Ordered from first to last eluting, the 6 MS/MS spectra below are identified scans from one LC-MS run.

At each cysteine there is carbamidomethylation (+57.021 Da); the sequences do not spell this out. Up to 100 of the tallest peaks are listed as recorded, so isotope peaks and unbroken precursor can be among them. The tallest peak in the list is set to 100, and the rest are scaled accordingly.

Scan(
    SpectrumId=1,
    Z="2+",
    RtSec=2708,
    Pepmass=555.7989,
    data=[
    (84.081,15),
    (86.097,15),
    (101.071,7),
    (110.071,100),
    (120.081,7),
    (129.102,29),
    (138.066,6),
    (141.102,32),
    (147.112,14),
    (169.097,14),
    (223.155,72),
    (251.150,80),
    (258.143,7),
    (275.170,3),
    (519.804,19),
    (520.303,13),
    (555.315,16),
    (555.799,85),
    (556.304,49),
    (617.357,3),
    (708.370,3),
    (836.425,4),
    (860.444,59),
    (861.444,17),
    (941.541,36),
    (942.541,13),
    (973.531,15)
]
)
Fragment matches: 84.081 (immonium K-NH3), 86.097 (immonium L/I), 101.071 (immonium Q), 110.071 (immonium H), 129.102 (y1-H2O), 147.112 (y1), 223.155 (a2), 251.150 (b2), 258.143 (y2-NH3), 275.170 (y2), 555.799 (precursor^2), 556.304 (precursor^2 13C), 617.357 (y5), 708.370 (b7), 836.425 (b8), 860.444 (y8), 861.444 (y8 13C), 973.531 (y9)
Best candidate: HLGADTLQQK (prob. 99%)
Molecular formula: C47H79N15O16; Bonds covered: 6 of 9; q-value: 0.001; Protein: DNA primase (dnaG, P0A118); Position in protein: 172-181; Observed mass: 1109.583 Da; Residues the ladder does not order: G3-D5, T6-L7

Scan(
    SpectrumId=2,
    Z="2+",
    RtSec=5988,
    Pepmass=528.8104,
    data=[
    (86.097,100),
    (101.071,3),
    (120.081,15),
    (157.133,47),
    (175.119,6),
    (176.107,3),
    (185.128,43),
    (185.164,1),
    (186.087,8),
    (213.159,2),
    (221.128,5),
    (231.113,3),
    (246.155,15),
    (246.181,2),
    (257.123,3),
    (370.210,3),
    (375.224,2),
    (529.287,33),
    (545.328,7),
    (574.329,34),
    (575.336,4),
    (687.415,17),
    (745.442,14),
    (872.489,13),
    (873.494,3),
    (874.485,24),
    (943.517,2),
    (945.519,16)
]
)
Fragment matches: 86.097 (immonium L/I), 101.071 (immonium Q), 157.133 (a2), 175.119 (y1), 185.128 (b2), 186.087 (GQ internal), 246.155 (y2), 257.123 (AGQ internal), 370.210 (b4), 574.329 (y6), 575.336 (y6 13C), 687.415 (y7), 872.489 (y9), 873.494 (y9 13C), 943.517 (y10)
Best candidate: LAGQLGALSAR (prob. 99%)
Molecular formula: C45H81N15O14; Bonds covered: 6 of 10; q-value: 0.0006; Protein: Mannose-6-phosphate isomerase (PP_4860, Q88DG5); Position in protein: 325-335; Observed mass: 1055.606 Da; Residues the ladder does not order: G3-Q4, G6-S9
Apparently also in the isolation window: IAESLAVEVK, 2+, precursor 529.81. Ions: 246.181 (y2), 375.224 (y3), 545.328 (y5), 745.442 (y7), 874.485 (y8), 945.519 (y9)

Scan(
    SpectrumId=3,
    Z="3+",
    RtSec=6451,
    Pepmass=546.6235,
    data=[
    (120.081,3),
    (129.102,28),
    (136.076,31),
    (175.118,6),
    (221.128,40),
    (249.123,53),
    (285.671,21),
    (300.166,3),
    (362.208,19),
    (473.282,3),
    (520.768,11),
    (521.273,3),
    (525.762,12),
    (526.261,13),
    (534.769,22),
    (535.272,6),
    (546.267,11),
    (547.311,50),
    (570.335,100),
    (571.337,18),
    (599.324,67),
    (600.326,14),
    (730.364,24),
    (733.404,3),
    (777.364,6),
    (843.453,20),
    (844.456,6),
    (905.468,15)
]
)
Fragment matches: 120.081 (immonium F), 136.076 (immonium Y), 175.118 (y1), 285.671 (y5^2), 473.282 (y4), 525.762 (b8-H2O^2), 526.261 (b8-NH3^2), 534.769 (b8^2), 535.272 (b8^2 13C), 570.335 (y5), 571.337 (y5 13C), 733.404 (y6), 777.364 (b6), 905.468 (b7)
Best candidate: MDRLFNKYPAINR (prob. 90%)
Molecular formula: C73H116N22O19S; Bonds covered: 5 of 12; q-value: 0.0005; Protein: Universal stress protein (PP_2132, Q88L05); Position in protein: 70-82; Observed mass: 1636.849 Da; Residues the ladder does not order: M1-N6, A10-N12

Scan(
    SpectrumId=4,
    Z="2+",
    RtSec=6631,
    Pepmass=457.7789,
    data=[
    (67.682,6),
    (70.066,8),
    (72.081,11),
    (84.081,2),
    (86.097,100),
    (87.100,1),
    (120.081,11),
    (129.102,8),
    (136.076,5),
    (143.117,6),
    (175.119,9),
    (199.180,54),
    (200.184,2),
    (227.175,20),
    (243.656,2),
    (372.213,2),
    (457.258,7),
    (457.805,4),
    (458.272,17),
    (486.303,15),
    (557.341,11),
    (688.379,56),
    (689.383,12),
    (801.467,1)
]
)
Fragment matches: 70.066 (immonium P), 86.097 (immonium L/I), 87.100 (immonium L/I 13C), 175.119 (y1), 199.180 (a2), 200.184 (a2 13C), 227.175 (b2), 243.656 (y4^2), 486.303 (y4), 557.341 (y5), 688.379 (y6), 689.383 (y6 13C), 801.467 (y7)
Best candidate: IIMAPLTR (prob. 98%)
Molecular formula: C41H75N11O10S; Bonds covered: 5 of 7; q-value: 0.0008; Protein: Xenobiotic reductase B (xenB, Q88PD0); Position in protein: 19-26; Observed mass: 913.543 Da; Residues the ladder does not order: P5-T7

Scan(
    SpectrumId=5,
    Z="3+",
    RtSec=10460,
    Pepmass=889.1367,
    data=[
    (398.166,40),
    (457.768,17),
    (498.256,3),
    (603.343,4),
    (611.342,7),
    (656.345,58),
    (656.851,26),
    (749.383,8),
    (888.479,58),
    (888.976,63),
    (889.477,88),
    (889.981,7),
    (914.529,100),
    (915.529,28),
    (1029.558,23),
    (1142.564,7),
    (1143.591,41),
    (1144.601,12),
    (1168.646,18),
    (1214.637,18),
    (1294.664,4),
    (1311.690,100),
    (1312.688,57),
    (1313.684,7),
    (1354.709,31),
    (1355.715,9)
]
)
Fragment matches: 398.166 (PAND internal), 457.768 (y8^2), 498.256 (PGTEI internal), 603.343 (y5), 611.342 (PGTEII internal), 656.345 (y12^2), 656.851 (y12^2 13C), 749.383 (y13^2), 914.529 (y8), 915.529 (y8 13C), 1029.558 (y9), 1143.591 (y10), 1144.601 (y10 13C), 1168.646 (b11), 1214.637 (y11), 1294.664 (y12-NH3), 1311.690 (y12), 1312.688 (y12 13C), 1313.684 (y12 13C2), 1354.709 (b12), 1355.715 (b12 13C)
Best candidate: VLKPGTEIIGCWPANDPTLQQSLK (prob. 90%)
Molecular formula: C119H193N31O36S; Bonds covered: 7 of 23; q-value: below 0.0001; Protein: Threonine ammonia-lyase / dehydratase (PP_3191, Q88I11); Position in protein: 224-247; Observed mass: 2664.388 Da; Residues the ladder does not order: V1-C11, P17-L19, Q20-K24

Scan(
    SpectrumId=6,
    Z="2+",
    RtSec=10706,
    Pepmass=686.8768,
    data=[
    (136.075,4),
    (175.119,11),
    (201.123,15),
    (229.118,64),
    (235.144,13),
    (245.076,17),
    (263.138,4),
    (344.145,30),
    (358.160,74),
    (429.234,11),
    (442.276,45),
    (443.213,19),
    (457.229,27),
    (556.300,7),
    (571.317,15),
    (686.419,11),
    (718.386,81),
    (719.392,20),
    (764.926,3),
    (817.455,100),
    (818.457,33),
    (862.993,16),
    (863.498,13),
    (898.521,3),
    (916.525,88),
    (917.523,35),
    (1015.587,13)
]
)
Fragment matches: 175.119 (y1), 201.123 (a2), 229.118 (b2), 245.076 (DE internal), 344.145 (DEV internal), 358.160 (b3), 429.234 (a4), 442.276 (y4), 443.213 (DEVV internal), 457.229 (b4), 556.300 (b5), 571.317 (y5), 718.386 (y6), 719.392 (y6 13C), 817.455 (y7), 818.457 (y7 13C), 898.521 (y8-H2O), 916.525 (y8), 917.523 (y8 13C), 1015.587 (y9)
Best candidate: IDEVVVFEPLGR (prob. 99%)
Molecular formula: C63H101N15O19; Bonds covered: 8 of 11; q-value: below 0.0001; Protein: Chaperone protein ClpB (clpB, Q88Q71); Position in protein: 755-766; Observed mass: 1371.739 Da; Residues the ladder does not order: I1-D2, P9-G11

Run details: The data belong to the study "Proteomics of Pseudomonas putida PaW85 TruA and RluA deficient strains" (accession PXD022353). Biological source: Pseudomonas putida KT2440. The study asks how loss of the tRNA pseudouridine synthases TruA or RluA changes the proteome of Pseudomonas putida, in relation to an elevated mutation frequency. Wild-type, truA deletion and rluA deletion strains were grown in three independent cultures each to mid-log phase and compared by label-free whole-cell proteomics. Sample details: strain: PaW85 (KT2440 isogenic); material: whole cells; genotype: rluA deletion; medium: M9 glucose + casamino acids; time: mid-log phase. Protein cleavage by trypsin. The mass spectrometer used for acquisition was LTQ Orbitrap XL.